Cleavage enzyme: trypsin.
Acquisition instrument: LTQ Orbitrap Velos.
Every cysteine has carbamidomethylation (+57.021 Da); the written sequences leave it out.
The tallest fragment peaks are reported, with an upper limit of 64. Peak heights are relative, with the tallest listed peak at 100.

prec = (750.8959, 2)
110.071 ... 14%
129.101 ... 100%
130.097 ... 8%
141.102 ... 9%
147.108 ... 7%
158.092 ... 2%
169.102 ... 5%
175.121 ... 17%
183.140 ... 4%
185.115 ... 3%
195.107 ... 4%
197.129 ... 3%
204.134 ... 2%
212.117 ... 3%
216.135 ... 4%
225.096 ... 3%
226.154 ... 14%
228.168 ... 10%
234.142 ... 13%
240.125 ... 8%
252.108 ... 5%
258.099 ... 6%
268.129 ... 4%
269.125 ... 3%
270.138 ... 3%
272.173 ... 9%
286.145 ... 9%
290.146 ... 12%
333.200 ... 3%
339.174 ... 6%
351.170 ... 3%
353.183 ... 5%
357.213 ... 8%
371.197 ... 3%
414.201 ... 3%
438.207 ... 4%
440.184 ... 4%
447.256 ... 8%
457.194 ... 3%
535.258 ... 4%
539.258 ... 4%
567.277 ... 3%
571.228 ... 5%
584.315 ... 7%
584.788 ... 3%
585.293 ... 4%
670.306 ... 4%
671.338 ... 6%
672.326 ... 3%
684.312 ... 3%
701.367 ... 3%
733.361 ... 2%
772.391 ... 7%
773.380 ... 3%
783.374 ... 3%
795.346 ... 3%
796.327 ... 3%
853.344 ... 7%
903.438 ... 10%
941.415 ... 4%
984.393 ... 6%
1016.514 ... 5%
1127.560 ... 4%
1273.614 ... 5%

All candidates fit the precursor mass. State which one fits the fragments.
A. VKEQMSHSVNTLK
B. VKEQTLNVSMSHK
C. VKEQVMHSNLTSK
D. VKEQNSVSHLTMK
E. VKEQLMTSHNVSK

Answer: E
The counts of b and y ions that match are 5 for A, 6 for B, 6 for C, 5 for D and 12 for E.

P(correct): 99%
Peaks accounted for: y2 +SK 234.142; y4 +NV 447.256; y5 +H 584.315; y6 +S 671.338; y7 +T 772.391; y8 +M 903.438; y9 +L 1016.514; y11 +EQ 1273.614; y12++ +K 701.367; b2 +VK 228.168; b3 +E 357.213; b10++ 584.788; y1-H2O 129.101; y2-H2O 216.135; y5-NH3 567.277; y10-NH3 1127.560; internal SHNV 438.207; internal TSHN 440.184; immonium H 110.071; b10++ M+1 585.293